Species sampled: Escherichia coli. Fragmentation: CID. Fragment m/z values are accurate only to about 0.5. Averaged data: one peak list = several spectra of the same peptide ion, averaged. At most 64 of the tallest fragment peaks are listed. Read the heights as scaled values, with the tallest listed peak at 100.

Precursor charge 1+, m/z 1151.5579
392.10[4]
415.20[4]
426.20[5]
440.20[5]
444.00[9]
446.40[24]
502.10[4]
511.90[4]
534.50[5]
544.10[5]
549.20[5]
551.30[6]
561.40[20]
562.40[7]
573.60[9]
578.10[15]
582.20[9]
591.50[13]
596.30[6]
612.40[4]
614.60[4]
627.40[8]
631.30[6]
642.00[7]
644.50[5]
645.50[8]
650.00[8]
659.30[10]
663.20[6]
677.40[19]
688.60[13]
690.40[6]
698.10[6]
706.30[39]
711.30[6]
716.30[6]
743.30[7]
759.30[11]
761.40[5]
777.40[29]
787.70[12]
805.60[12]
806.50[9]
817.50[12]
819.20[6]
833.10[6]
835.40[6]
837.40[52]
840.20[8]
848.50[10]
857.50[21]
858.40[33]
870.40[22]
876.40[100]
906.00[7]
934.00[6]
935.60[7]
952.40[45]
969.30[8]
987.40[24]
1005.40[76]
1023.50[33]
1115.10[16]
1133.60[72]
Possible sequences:
1. AKDFEDAVEK, probability 0.99
PTMs: none
Elemental formula: C50H78N12O19
Calculated monoisotopic mass: 1150.5506 Da
From protein: Bifunctional aldehyde-alcohol dehydrogenase AdhE (adhE, P0A9Q7)
Location: 346-355
Taxon: Escherichia coli
Residues the ladder does not order: A1-K2, F4-E5
Labelled peaks:
392.10[4] (unassigned)
415.20[4] (unassigned)
426.20[5] (unassigned)
440.20[5] (unassigned)
444.00[9] (unassigned)
446.40[24] (y4)
502.10[4] (unassigned)
511.90[4] (unassigned)
534.50[5] (unassigned)
544.10[5] (unassigned)
549.20[5] (unassigned)
551.30[6] (unassigned)
561.40[20] (y5)
562.40[7] (y5 13C)
573.60[9] (unassigned)
578.10[15] (unassigned)
582.20[9] (unassigned)
591.50[13] (unassigned)
596.30[6] (unassigned)
612.40[4] (unassigned)
614.60[4] (unassigned)
627.40[8] (unassigned)
631.30[6] (unassigned)
642.00[7] (unassigned)
644.50[5] (unassigned)
645.50[8] (unassigned)
650.00[8] (unassigned)
659.30[10] (unassigned)
663.20[6] (unassigned)
677.40[19] (unassigned)
688.60[13] (unassigned)
690.40[6] (unassigned)
698.10[6] (unassigned)
706.30[39] (b6)
711.30[6] (unassigned)
716.30[6] (unassigned)
743.30[7] (unassigned)
759.30[11] (b7-H2O)
761.40[5] (unassigned)
777.40[29] (b7)
787.70[12] (unassigned)
805.60[12] (unassigned)
806.50[9] (unassigned)
817.50[12] (unassigned)
819.20[6] (unassigned)
833.10[6] (unassigned)
835.40[6] (unassigned)
837.40[52] (y7)
840.20[8] (unassigned)
848.50[10] (a8)
857.50[21] (unassigned)
858.40[33] (b8-H2O)
870.40[22] (unassigned)
876.40[100] (b8)
906.00[7] (unassigned)
934.00[6] (unassigned)
935.60[7] (unassigned)
952.40[45] (y8)
969.30[8] (unassigned)
987.40[24] (b9-H2O)
1005.40[76] (b9)
1023.50[33] (unassigned)
1115.10[16] (unassigned)
1133.60[72] (precursor-H2O)